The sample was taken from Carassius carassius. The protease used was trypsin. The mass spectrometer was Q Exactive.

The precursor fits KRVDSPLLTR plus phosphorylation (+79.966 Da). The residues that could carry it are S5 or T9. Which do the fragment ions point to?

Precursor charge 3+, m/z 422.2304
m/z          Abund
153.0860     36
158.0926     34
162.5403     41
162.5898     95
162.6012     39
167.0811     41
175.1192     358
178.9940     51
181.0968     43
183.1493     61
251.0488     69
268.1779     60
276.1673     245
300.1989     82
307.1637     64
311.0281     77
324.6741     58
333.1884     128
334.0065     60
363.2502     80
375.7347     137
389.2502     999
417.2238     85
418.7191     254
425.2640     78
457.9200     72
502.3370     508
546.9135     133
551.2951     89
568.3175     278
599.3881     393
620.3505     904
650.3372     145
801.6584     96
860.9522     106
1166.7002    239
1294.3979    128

It is S5, and not T9, that fits y3 at 389.2502, y4 at 502.3370 and y5 at 599.3881. Result: site S5, KRVDS[+79.9663]PLLTR.

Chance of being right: 0.99
Fragment annotation: [(158.0926, "y1-NH3"), (175.1192, "y1"), (268.1779, "b2-NH3"), (276.1673, "y2"), (300.1989, "y5++"), (333.1884, "b6-H3PO4++"), (389.2502, "y3"), (502.3370, "y4"), (568.3175, "b5-H3PO4"), (599.3881, "y5")]